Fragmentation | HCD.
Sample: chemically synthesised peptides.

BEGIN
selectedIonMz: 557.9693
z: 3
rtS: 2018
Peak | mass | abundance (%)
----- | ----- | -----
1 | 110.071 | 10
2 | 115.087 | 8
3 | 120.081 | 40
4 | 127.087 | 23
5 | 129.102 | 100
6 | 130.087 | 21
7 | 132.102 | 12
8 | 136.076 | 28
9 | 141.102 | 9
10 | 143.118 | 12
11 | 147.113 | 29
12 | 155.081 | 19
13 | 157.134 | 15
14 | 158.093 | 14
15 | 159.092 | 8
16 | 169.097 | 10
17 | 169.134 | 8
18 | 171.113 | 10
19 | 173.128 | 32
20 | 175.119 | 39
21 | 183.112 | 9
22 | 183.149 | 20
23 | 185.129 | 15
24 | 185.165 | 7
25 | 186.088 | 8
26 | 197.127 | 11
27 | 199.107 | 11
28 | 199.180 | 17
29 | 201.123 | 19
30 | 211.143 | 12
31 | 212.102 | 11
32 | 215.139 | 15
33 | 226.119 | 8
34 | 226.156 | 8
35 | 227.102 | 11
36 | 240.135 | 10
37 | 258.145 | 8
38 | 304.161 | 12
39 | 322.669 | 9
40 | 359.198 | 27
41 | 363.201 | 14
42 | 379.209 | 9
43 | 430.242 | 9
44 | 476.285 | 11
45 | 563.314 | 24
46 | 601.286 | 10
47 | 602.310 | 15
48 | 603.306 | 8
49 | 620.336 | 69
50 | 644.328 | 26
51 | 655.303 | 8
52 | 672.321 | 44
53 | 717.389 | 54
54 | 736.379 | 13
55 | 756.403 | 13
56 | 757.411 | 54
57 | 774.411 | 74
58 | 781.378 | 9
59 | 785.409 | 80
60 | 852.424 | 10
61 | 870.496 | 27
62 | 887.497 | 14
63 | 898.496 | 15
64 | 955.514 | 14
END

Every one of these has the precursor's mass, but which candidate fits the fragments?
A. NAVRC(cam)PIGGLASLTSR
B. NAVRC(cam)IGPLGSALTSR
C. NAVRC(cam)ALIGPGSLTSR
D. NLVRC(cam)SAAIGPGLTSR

The answer is C. The b and y ion matches total 6 for A, 5 for B, 15 for C and 3 for D.

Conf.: 0.99
Ion assignments: y1 175.119, y3 363.201, y4 476.285, y5 563.314, y6 620.336, y7 717.389, y7 2+ 359.198, y8 774.411, y9 887.497, b2 186.088, b5 601.286, b6 672.321, b7 785.409, b8 898.496, b9 955.514, y6-NH3 603.306, y8-H2O 756.403, b6-NH3 655.303, a2 158.093, a6 644.328, a7 757.411, a8 870.496, int. GP-CO 127.087, int. AV-CO 143.118, int. GP 155.081, int. AL-CO 157.134, int. AV 171.113, int. SL-CO 173.128, int. SL-H2O 183.112, int. AL 185.129, int. LT-H2O 197.127, int. SL 201.123, int. GPG 212.102, int. LT 215.139, int. GSL-H2O 240.135, int. GSL 258.145